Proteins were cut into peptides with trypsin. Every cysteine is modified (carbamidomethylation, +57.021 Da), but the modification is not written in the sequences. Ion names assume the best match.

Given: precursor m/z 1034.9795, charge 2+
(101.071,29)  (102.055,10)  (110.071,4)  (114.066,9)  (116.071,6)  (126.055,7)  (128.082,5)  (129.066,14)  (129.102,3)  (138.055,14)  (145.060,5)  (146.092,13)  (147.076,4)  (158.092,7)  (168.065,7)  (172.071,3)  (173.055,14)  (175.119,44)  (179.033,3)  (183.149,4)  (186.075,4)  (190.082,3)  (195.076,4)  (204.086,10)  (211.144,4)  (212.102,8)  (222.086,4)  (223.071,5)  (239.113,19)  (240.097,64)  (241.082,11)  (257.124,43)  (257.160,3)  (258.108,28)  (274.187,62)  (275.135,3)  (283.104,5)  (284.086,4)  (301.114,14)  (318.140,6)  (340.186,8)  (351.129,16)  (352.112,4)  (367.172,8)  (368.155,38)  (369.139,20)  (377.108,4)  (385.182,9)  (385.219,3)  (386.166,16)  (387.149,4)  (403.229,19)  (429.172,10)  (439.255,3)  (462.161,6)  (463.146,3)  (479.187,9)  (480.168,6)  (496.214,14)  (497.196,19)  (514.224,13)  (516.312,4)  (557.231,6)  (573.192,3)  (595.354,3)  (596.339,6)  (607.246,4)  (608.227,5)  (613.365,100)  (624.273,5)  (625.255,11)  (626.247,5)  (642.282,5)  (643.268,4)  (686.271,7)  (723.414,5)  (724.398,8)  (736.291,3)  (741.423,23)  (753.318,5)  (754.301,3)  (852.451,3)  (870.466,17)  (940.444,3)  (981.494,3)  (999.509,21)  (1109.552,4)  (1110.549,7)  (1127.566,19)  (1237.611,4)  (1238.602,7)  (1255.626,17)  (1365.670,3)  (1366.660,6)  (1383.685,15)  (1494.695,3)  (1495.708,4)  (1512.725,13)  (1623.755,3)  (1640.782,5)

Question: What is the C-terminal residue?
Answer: R, that is, arginine.

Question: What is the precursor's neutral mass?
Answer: The neutral mass is 2067.944 Da, from (m/z − 1.00728) × 2.

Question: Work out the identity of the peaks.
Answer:
ion	m/z
y1	175.119
y2	274.187
y3	403.229
y4	516.312
y5	613.365
y6	741.423
y7	870.466
y8	999.509
y9	1127.566
y10	1255.626
y11	1383.685
y12	1512.725
y13	1640.782
b1	173.055
b2	301.114
b3	429.172
b4	557.231
b5	686.271
y1-17	158.092
y2-17	257.160
y3-18	385.219
y5-18	595.354
y5-17	596.339
y6-18	723.414
y6-17	724.398
y7-18	852.451
y8-18	981.494
y9-18	1109.552
y9-17	1110.549
y10-18	1237.611
y10-17	1238.602
y11-18	1365.670
y11-17	1366.660
y12-17	1495.708
y13-17	1623.755
y15-17^2+	940.444
b2-18	283.104
b2-17	284.086
a1	145.060
internal PL-28	183.149
internal PL	211.144
internal QE-18	240.097
internal QQ	257.124
internal QE	258.108
internal PLE	340.186
internal QQE-18	368.155
internal QEE-18	369.139
internal QQQ	385.182
internal QQE	386.166
internal QEE	387.149
internal PLEV	439.255
internal QQQE	514.224
immonium Q	101.071
immonium E	102.055

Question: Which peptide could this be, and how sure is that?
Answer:
* [Carbamyl]-EQQQEQQQEEQPLEVR 0.85

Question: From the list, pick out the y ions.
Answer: y1, y2, y3, y4, y5, y6, y7, y8, y9, y10, y11, y12 and y13.

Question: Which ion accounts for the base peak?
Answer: The ion observed at m/z 613.365 is y5. It represents the last 5 residues (PLEVR), charge 1+.

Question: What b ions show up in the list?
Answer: b1, b2, b3, b4 and b5.